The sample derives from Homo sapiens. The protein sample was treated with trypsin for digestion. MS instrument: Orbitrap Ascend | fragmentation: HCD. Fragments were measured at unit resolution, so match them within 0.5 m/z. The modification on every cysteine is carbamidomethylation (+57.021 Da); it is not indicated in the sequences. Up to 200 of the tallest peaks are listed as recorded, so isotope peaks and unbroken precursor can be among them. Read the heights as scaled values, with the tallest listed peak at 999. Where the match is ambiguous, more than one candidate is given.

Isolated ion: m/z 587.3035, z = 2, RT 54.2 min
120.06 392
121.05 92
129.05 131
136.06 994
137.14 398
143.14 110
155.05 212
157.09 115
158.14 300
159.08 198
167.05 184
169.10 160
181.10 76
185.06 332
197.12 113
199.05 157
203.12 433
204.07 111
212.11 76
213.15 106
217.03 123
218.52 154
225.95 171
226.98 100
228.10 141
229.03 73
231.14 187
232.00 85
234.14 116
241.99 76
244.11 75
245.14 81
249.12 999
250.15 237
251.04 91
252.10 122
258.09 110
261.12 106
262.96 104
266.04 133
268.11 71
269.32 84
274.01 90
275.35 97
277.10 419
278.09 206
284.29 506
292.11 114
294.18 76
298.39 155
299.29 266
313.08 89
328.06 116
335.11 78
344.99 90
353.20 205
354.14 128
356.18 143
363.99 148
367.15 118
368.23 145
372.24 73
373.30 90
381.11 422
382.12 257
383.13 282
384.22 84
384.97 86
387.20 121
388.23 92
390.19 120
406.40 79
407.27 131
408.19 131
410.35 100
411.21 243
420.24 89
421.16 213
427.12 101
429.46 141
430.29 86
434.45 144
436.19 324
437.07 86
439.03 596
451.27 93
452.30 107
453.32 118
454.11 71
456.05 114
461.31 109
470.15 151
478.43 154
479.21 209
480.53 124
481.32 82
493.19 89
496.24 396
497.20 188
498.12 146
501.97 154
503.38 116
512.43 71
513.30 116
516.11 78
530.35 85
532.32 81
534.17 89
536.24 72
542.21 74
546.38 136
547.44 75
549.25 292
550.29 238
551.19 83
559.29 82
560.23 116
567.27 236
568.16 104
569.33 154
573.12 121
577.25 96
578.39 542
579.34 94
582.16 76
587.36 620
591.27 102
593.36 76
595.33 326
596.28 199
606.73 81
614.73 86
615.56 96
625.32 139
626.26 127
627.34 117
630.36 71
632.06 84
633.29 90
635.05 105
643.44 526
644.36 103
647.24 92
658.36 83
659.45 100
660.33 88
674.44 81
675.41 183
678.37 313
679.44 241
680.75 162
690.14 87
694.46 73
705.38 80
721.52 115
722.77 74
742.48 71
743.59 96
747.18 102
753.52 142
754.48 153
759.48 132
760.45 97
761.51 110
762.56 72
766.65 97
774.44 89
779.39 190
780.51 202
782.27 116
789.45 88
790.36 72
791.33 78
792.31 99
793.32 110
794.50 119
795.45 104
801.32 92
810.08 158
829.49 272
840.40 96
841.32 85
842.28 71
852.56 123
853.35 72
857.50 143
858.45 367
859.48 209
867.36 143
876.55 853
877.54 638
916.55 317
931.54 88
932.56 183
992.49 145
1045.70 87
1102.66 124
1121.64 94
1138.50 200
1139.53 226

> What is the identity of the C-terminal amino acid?
It is lysine (K).

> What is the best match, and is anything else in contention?
AGESWFLVEK(+8)
Chance of being right: 0.99

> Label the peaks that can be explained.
{"120.06": "imm. F", "129.05": "b2", "258.09": "b3", "284.29": "y2", "406.40": "y6-H2O^2", "496.24": "y4", "513.30": "b5-H2O", "578.39": "precursor-H2O^2", "643.44": "y5", "644.36": "y5 13C", "678.37": "b6", "791.33": "b7", "829.49": "y6", "916.55": "y7", "1102.66": "y9"}